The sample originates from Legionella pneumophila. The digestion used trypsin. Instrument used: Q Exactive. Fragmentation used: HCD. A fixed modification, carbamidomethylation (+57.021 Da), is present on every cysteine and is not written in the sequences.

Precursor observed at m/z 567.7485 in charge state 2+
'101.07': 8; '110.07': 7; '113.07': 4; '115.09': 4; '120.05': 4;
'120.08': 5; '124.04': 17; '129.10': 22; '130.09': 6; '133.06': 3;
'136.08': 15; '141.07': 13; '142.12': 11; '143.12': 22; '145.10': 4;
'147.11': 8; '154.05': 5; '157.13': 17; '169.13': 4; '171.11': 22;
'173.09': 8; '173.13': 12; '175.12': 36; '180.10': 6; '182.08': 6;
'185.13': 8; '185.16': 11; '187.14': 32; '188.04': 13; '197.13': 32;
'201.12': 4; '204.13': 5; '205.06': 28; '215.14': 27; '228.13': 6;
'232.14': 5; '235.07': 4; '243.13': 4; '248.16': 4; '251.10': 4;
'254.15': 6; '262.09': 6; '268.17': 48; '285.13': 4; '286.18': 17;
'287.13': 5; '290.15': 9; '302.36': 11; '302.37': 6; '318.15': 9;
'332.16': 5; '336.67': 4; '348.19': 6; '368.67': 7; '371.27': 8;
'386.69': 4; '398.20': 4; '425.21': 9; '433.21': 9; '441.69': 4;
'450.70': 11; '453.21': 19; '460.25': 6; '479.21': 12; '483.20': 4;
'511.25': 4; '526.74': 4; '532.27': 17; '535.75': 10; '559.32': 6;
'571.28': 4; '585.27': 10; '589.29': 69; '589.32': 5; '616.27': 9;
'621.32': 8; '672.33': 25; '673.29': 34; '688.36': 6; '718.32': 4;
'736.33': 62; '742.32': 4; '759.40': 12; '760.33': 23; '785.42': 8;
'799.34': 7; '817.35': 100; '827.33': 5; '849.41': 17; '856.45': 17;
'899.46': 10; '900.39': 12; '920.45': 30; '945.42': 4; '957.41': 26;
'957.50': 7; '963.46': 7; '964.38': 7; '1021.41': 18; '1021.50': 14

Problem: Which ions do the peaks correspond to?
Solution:
  175.12 y(1) +R
  290.15 y(2) +D
  453.21 y(3) +Y
  616.27 y(4) +Y
  673.29 y(5) +G
  760.33 y(6) +S
  817.35 y(7) +G
  964.38 y(8) +M[+15.9949]
  1021.41 y(9) +G
  171.11 b(2) +LG
  318.15 b(3) +M[+15.9949]
  742.32 y(6)-H2O
  799.34 y(7)-H2O
  900.39 y(8)-CH4SO
  957.41 y(9)-CH4SO
  254.15 b(3)-CH4SO
  398.20 b(5)-CH4SO
  827.33 b(8)-H2O
  143.12 a(2)
  535.75 parent-CH4SO^2
  262.09 int. GM[+15.9949]G
  136.08 imm(Y)

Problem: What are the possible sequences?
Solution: LGM[+15.9949]GSGYYDR [99%]
Apparently also in the isolation window: ITAIM[+15.9949]GPSGSGK (2+, m/z 567.79): y(1) 147.11, y(2) 204.13, b(2) 215.14, b(3) 286.18, y(4) 348.19, y(6) 532.27, y(7) 589.29, y(8) 736.33, y(9) 849.41, y(10) 920.45, y(11) 1021.50